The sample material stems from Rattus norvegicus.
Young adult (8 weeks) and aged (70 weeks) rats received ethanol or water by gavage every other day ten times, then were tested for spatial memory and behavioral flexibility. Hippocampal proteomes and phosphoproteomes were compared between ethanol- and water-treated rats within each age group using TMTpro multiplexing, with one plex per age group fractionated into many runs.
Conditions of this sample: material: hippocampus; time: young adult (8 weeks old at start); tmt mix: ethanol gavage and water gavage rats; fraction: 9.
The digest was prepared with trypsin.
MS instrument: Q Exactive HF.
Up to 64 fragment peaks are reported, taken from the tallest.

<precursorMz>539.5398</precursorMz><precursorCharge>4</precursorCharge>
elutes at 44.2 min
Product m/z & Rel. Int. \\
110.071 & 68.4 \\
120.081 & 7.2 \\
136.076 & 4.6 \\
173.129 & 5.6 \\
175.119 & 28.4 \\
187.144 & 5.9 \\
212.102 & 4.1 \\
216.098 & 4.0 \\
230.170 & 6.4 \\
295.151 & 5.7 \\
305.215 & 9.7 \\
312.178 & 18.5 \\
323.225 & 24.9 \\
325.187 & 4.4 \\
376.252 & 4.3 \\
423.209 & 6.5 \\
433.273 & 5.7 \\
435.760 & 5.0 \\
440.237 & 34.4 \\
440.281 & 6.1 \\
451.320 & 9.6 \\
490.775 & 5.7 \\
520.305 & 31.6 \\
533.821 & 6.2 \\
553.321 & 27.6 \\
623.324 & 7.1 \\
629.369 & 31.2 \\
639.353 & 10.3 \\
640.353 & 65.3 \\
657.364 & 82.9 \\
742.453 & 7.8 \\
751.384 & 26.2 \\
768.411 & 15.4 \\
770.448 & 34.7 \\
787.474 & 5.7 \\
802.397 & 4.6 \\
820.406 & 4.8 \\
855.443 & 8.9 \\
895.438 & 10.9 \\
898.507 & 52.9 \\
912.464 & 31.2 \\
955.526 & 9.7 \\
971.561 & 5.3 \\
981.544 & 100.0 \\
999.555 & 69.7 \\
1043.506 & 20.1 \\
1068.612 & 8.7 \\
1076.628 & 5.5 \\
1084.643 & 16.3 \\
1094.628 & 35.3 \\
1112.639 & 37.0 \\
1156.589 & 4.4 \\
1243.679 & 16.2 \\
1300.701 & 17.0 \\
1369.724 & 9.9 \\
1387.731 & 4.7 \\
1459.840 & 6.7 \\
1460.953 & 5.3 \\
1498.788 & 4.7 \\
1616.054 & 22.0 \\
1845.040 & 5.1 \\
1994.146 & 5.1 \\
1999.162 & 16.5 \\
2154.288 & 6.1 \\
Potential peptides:
#1 [TMTpro]-AGSHIQTLMGSQSLQHR, 0.99
Formula: C84[13C]7H152N28[15N]2O28S | Theoretical neutral mass: 2154.1289 Da | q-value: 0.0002 | Measured neutral mass: 2154.130 Da
Fragment ions: 110.071 = Imm-H | 175.119 = y1 | 216.098 = internal-SQ | 295.151 = y2-NH3 | 305.215 = cleaved tag | 312.178 = y2 | 376.252 = b1 | 423.209 = y3-NH3 | 433.273 = b2 | 440.237 = y3 | 520.305 = b3 | 553.321 = y4 | 623.324 = y5-NH3 | 629.369 = a4 | 639.353 = b4-H2O | 640.353 = y5 | 657.364 = b4 | 742.453 = a5 | 751.384 = y6-NH3 | 768.411 = y6 | 770.448 = b5 | 855.443 = y7 | 895.438 = y8-NH3 | 898.507 = b6 | 912.464 = y8 | 971.561 = a7 | 981.544 = b7-H2O | 999.555 = b7 | 1043.506 = y9 | 1084.643 = a8 | 1094.628 = b8-H2O | 1112.639 = b8 | 1156.589 = y10 | 1243.679 = b9 | 1300.701 = b10 | 1369.724 = b11-H2O | 1387.731 = b11 | 1498.788 = y13